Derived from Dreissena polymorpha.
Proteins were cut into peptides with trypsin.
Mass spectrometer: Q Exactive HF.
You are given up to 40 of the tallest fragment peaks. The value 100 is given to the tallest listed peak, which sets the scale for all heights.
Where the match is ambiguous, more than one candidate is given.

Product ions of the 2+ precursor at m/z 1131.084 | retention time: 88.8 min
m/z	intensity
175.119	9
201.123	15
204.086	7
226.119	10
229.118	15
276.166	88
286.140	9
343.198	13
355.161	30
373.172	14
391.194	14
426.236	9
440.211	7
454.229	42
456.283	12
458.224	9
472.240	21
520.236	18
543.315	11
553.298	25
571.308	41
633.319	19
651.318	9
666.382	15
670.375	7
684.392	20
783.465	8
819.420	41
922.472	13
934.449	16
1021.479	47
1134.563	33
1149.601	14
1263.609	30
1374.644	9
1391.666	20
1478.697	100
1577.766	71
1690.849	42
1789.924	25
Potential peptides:
* DIGSVVIVSQEISDSVIEDTR	99%
Modified residues: none
Elemental formula: C95H161N25O38
Calculated mass: 2260.1434 Da
Explained intensity: 91%
Backbone bonds with an ion: 18 of 20
Protein: FAS1 domain-containing protein (DPMN_084567, A0A9D3YET0)
Protein positions: 266-286
Stretches of unproven order: D1-I2, S15-V16
Annotated peaks: 175.12: y1, 201.12: a2, 229.12: b2, 276.17: y2, 286.14: b3, 343.20: internal GSVV, 355.16: b4-H2O, 373.17: b4, 391.19: y3, 454.23: b5-H2O, 458.22: internal SQEI, 472.24: b5, 520.24: y4, 543.32: a6, 553.30: b6-H2O, 571.31: b6, 633.32: y5, 666.38: b7-H2O, 684.39: b7, 783.47: b8, 819.42: y7, 934.45: y8, 1021.48: y9, 1134.56: y10, 1263.61: y11, 1374.64: y12-NH3, 1391.67: y12, 1478.70: y13, 1577.77: y14, 1690.85: y15, 1789.92: y16